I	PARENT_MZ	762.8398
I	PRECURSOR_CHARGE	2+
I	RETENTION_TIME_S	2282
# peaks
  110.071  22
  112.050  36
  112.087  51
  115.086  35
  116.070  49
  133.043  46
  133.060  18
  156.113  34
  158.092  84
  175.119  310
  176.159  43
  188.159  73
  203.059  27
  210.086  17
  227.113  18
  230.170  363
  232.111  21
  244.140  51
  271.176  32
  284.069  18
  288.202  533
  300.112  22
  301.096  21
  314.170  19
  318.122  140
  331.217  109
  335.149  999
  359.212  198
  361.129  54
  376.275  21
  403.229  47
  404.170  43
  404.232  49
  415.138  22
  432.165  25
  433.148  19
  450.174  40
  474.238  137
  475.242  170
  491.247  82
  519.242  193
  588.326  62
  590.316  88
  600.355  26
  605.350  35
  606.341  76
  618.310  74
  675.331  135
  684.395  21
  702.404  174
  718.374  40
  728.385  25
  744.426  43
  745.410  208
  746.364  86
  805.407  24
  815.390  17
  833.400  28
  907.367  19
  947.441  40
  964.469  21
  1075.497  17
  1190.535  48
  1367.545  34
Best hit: [TMT6plex]-EC[Carbamidomethyl]VGASNQN[Deamidated]C[Carbamidomethyl]R, probability 0.99
Modifications: a TMT 6/10/11-plex tag on the N-terminus, carbamidomethylation on C2, deamidation on N9 and carbamidomethylation on C10
Chemical formula: C55[13C]4H98N19[15N]O23S2
Mass error: -0.6 ppm
Explained intensity: 58%
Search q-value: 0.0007
Source protein: Acetyl-coenzyme A transporter 1 (SLC33A1, O00400)
Location: 478-488
Protein's organism: Homo sapiens
Precursor neutral mass: 1523.665 Da
Order not shown by the fragments: none
Assignments: 112.087 [imm. R-NH3]; 133.043 [imm. C(cam)]; 158.092 [y1-NH3]; 175.119 [y1]; 230.170 [intact tag]; 318.122 [y2-NH3]; 331.217 [a1]; 335.149 [y2]; 359.212 [b1]; 432.165 [y3-H2O]; 433.148 [y3-NH3]; 450.174 [y3]; 491.247 [a2]; 519.242 [b2]; 590.316 [a3]; 618.310 [b3]; 675.331 [b4]; 718.374 [a5]; 746.364 [b5]; 805.407 [a6]; 815.390 [b6-H2O]; 833.400 [b6]; 907.367 [y8]; 947.441 [b7]; 1075.497 [b8]; 1190.535 [b9]

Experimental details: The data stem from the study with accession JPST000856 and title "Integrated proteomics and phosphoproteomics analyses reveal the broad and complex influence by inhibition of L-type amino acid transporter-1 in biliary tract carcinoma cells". The material is from Homo sapiens. The proteins had been digested by trypsin. Mass spectrometer: Q Exactive.